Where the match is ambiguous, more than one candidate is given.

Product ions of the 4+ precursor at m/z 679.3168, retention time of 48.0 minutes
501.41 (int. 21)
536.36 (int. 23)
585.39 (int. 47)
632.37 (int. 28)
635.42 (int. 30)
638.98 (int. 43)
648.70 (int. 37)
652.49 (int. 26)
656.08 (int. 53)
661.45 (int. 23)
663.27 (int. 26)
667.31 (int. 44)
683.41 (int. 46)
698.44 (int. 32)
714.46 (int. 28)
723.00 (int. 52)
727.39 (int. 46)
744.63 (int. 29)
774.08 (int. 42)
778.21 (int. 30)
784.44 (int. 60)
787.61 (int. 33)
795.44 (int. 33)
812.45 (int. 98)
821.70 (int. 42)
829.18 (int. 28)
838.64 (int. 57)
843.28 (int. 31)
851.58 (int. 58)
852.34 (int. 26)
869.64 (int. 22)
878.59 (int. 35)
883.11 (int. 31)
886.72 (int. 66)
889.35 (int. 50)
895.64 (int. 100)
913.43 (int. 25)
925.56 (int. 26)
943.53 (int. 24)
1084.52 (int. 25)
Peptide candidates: {"DKPEDININTSKFQGNETFRC(+57.02)NS": 0.99}
Modifications: carbamidomethylation on C21 | Molecular formula: C113H176N34O42S | Monoisotopic mass: 2713.2402 Da | Precursor mass error: -0.8 ppm | Share of listed intensity explained: 39% | Bonds covered: 11 of 22 | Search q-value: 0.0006
Peak annotations:
m/z 536.36: y4
m/z 683.41: y5
m/z 784.44: y6
m/z 913.43: y7
m/z 1084.52: y9
m/z 744.63: y12++
m/z 838.64: y14++
m/z 895.64: y15++
m/z 585.39: b5
m/z 698.44: b6
m/z 812.45: b7
m/z 925.56: b8
m/z 727.39: b19+++

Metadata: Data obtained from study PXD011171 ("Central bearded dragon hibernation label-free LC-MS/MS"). The sample comes from Pogona vitticeps. enzyme=trypsin. Tandem mass spectra were obtained on Orbitrap Fusion Lumos. The fragment scans are low resolution (about ±0.5 m/z).